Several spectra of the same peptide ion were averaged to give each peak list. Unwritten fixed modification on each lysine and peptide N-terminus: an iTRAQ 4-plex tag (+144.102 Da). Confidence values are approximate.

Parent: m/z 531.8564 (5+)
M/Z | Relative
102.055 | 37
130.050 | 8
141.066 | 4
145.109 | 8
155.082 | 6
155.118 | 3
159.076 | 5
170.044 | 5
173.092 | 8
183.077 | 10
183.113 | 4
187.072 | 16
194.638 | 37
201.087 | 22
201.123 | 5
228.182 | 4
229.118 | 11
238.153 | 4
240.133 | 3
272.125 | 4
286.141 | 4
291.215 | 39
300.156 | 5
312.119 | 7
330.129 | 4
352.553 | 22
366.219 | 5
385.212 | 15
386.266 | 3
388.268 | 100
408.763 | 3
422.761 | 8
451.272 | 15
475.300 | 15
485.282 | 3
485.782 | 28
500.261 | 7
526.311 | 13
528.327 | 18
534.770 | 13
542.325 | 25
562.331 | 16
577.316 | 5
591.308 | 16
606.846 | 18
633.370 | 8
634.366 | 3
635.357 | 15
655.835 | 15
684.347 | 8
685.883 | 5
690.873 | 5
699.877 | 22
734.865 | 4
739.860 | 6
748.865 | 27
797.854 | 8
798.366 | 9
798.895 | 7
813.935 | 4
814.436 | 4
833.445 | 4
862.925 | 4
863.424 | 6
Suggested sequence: SSKAS[+79.9663]LGS[+79.9663]LEGEVEAEASSPK (prob. 0.50) or SS[+79.9663]KASLGS[+79.9663]LEGEVEAEASSPK (prob. 0.25) or S[+79.9663]SKASLGS[+79.9663]LEGEVEAEASSPK (prob. 0.20)
Labelled peaks for the first candidate:
102.06,Imm-E
141.07,internal AS-H2O
145.11,tag ion
159.08,internal AS
173.09,internal EA-CO
183.08,internal EA-H2O
187.07,internal EG
194.64,y2++
201.09,internal EA
201.12,internal EV-CO
229.12,internal EV
238.15,y3++
272.13,internal AEA
286.14,internal GEV
291.22,y1
300.16,internal LEG
312.12,internal EAE-H2O
330.13,internal EAE
366.22,b5-H3PO4++
388.27,y2
422.76,b6-H3PO4++
451.27,b7-H3PO4++
475.30,y3
500.26,b7++
534.77,b8-H3PO4++
562.33,y4
591.31,b9-H3PO4++
633.37,y5
634.37,y5 iso1
655.84,b10-H3PO4++
684.35,b11-H3PO4++
748.87,b12-H3PO4++
797.85,b12++
798.37,b12++ iso1
833.45,y7
862.93,b14-H3PO4++
863.42,b14-H3PO4++ iso1

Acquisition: The origin of the sample is Mus musculus. The fragmentation method was HCD.